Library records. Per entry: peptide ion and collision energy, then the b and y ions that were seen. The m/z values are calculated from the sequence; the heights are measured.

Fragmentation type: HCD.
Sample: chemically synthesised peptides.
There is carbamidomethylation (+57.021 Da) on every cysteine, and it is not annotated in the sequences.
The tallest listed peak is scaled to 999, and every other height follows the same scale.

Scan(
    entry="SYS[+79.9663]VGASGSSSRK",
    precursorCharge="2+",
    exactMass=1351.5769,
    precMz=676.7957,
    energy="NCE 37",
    ions=[(147.113,110,"y(1)"),(251.103,180,"b(2)"),(303.214,20,"y(2)"),(354.685,50,"y(7)++"),(390.204,270,"y(8)++"),(390.246,20,"y(3)"),(418.101,80,"b(3)"),(418.715,110,"y(9)++"),(468.249,40,"y(10)++"),(564.310,80,"y(5)"),(621.331,260,"y(6)"),(708.363,609,"y(7)"),(779.401,240,"y(8)"),(836.422,999,"y(9)"),(935.490,190,"y(10)"),(1102.489,10,"y(11)")]
)

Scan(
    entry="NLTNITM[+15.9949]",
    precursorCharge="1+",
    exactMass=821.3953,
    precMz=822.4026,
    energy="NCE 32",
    ions=[(166.053,559,"y(1)"),(228.134,999,"b(2)"),(267.101,999,"y(2)"),(329.182,659,"b(3)"),(380.185,230,"y(3)"),(443.225,400,"b(4)"),(556.309,490,"b(5)")]
)

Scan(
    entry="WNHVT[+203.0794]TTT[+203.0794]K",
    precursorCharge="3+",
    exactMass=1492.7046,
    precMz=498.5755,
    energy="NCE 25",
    ions=[(147.113,200,"y(1)"),(301.130,609,"b(2)"),(438.188,999,"b(3)"),(451.240,180,"y(2)"),(537.257,689,"b(4)"),(841.384,160,"b(5)")]
)

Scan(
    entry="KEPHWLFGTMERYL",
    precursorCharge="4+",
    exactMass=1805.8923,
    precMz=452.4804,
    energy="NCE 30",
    ions=[(132.102,160,"y(1)"),(246.632,20,"b(4)++"),(258.145,40,"b(2)"),(295.165,40,"y(2)"),(339.672,110,"b(5)++"),(355.198,10,"b(3)"),(356.178,60,"y(5)++"),(366.191,30,"b(9)+++"),(396.214,170,"b(6)++"),(451.266,280,"y(3)"),(469.748,110,"b(7)++"),(492.257,120,"b(4)"),(498.259,220,"b(8)++"),(504.919,30,"b(12)+++"),(548.782,200,"b(9)++"),(580.309,999,"y(4)"),(678.336,50,"b(5)"),(711.349,310,"y(5)"),(791.420,60,"b(6)"),(938.488,10,"b(7)"),(995.510,20,"b(8)")]
)

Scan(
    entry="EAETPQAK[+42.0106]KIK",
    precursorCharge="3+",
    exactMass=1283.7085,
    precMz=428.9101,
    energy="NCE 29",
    ions=[(147.113,90,"y(1)"),(201.087,30,"b(2)"),(260.197,40,"y(2)"),(315.221,40,"y(5)++"),(379.250,40,"y(6)++"),(388.292,40,"y(3)"),(427.777,999,"y(7)++"),(478.300,230,"y(8)++"),(542.822,60,"y(9)++"),(558.397,50,"y(4)"),(578.340,20,"y(10)++"),(629.434,190,"y(5)"),(757.493,110,"y(6)"),(854.546,120,"y(7)")]
)

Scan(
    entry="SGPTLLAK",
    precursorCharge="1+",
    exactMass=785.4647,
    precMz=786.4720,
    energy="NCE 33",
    ions=[(147.113,200,"y(1)"),(218.150,360,"y(2)"),(242.114,80,"b(3)"),(331.234,879,"y(3)"),(343.161,440,"b(4)"),(444.318,400,"y(4)"),(456.245,999,"b(5)"),(569.329,539,"b(6)"),(640.366,240,"b(7)"),(642.419,300,"y(6)")]
)

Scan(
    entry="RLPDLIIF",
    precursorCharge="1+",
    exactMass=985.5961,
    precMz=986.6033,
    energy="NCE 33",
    ions=[(270.192,90,"b(2)"),(482.272,999,"b(4)"),(595.356,90,"b(5)"),(708.440,160,"b(6)"),(821.524,160,"b(7)")]
)

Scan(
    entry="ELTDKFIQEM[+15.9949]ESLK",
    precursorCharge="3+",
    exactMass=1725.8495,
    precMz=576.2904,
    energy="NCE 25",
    ions=[(147.113,70,"y(1)"),(243.134,80,"b(2)"),(260.197,30,"y(2)"),(347.229,50,"y(3)"),(376.678,40,"y(6)++"),(440.708,130,"y(7)++"),(476.271,80,"y(4)"),(497.250,50,"y(8)++"),(623.307,170,"y(5)"),(634.831,150,"y(10)++"),(692.345,330,"y(11)++"),(734.372,200,"b(6)"),(742.869,999,"y(12)++"),(752.349,500,"y(6)"),(799.411,80,"y(13)++"),(847.456,30,"b(7)"),(880.408,380,"y(7)"),(993.492,40,"y(8)"),(1140.561,40,"y(9)")]
)

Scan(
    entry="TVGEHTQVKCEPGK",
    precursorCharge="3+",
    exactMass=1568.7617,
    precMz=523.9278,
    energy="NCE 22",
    ions=[(201.123,180,"b(2)"),(301.187,40,"y(3)"),(592.298,40,"y(10)++"),(635.298,40,"b(11)++"),(656.819,10,"y(11)++"),(685.330,999,"y(12)++"),(734.864,20,"y(13)++")]
)

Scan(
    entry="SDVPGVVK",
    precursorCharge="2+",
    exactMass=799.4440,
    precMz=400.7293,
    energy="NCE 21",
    ions=[(147.113,20,"y(1)"),(203.066,240,"b(2)"),(246.181,30,"y(2)"),(250.166,50,"y(5)++"),(299.700,70,"y(6)++"),(302.135,120,"b(3)"),(402.271,50,"y(4)"),(499.324,999,"y(5)"),(598.392,330,"y(6)"),(713.419,70,"y(7)")]
)